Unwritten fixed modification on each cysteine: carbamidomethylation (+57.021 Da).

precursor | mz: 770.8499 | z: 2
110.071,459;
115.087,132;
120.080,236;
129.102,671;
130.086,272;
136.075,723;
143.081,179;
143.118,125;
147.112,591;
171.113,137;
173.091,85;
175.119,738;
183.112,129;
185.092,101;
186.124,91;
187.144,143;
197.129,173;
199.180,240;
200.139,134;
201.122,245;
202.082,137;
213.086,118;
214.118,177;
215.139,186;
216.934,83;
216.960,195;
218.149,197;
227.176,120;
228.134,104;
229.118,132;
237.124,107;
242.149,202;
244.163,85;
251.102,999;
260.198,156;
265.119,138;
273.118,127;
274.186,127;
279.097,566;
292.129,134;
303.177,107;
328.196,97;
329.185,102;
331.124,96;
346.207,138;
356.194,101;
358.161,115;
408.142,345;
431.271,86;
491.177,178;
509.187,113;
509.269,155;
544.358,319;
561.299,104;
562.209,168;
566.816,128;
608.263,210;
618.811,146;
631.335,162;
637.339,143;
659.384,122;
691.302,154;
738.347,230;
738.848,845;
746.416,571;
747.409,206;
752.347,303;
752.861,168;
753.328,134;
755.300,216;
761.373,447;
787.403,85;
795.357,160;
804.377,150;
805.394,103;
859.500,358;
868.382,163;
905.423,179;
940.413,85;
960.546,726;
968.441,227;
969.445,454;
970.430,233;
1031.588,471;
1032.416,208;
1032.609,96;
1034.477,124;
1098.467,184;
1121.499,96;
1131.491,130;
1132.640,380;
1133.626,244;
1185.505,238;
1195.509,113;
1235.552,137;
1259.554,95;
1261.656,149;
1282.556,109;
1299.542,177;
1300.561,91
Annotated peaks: y1 175.119 | y4 608.263 | y5 755.300 | y6 868.382 | y8 1098.467 | y9 1185.505 | y10 1299.542 | b2 143.081 | b3 242.149 | b4 356.194 | y8-CH4SO 1034.477 | y9-CH4SO 1121.499 | y10-CH4SO 1235.552 | y11-NH3++ 691.302 | a2 115.087 | a4 328.196 | precursor-CH4SO++ 738.848
Interpretation: AAVNSETLM[Oxidation]CCLR - 0.90
Explained intensity: 18%
Cleavages seen: 8 of 12
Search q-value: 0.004
Precursor neutral mass: 1539.685 Da
Residues the ladder does not order: E6-T7, C10-L12

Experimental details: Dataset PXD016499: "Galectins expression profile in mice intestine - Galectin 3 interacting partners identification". Sample from Mus musculus. Sample details: strain: C57BL/6; material: jejunum enterocytes. The peptides result from digestion with trypsin. The peptide ions were fragmented by HCD.